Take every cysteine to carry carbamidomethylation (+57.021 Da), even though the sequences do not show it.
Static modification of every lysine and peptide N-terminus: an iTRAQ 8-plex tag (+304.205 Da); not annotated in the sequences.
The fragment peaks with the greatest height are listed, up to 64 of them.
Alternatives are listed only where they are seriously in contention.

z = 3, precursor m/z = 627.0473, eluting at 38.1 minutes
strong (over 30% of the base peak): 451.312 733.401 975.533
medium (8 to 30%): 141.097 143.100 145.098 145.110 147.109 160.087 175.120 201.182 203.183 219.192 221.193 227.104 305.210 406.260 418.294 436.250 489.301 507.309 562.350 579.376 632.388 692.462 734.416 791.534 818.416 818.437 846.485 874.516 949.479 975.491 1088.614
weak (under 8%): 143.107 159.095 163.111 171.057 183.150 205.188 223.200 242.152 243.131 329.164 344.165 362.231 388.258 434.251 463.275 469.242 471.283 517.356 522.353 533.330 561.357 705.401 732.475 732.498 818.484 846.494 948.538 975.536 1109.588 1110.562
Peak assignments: 451.312 = y1 +K, 579.376 = y2 +Q, 692.462 = y3 +L, 791.534 = y4 +V, 406.260 = b1 +T, 507.309 = b2 +T, 733.401 = b4 +PE, 846.485 = b5 +L, 975.533 = b6 +E, 1088.614 = b7 +I, 562.350 = y2-17, 489.301 = b2-18, 227.104 = int. PE, 242.152 = int. LQ, 305.210 = tag ion
Putative peptide: TTPELEIVLQK
Confidence: 99%
Competing matches: none found
Molecular formula: C71[13C]14H147N19[15N]2O25
Calculated mass: 1878.1287 Da
Precursor mass error: -4.6 ppm
Explained intensity: 47%
Bond coverage: 9 of 10
Stretches of unproven order: P3-E4

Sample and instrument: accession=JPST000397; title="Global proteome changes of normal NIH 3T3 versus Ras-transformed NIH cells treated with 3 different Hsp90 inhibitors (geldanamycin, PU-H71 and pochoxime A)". In terms of species, the sample is from Mus musculus. Sample conditions: material: cultured fibroblast cells; time: 24 h treatment; medium: DMEM with 10% fetal bovine serum; mixed in run: normal NIH-3T3 and Ras-transformed NIH-3T3 cells treated with vehicle (DMSO), geldanamycin, PU-H71 or pochoxime A. The proteins underwent trypsin digestion. Acquired on TripleTOF 5600.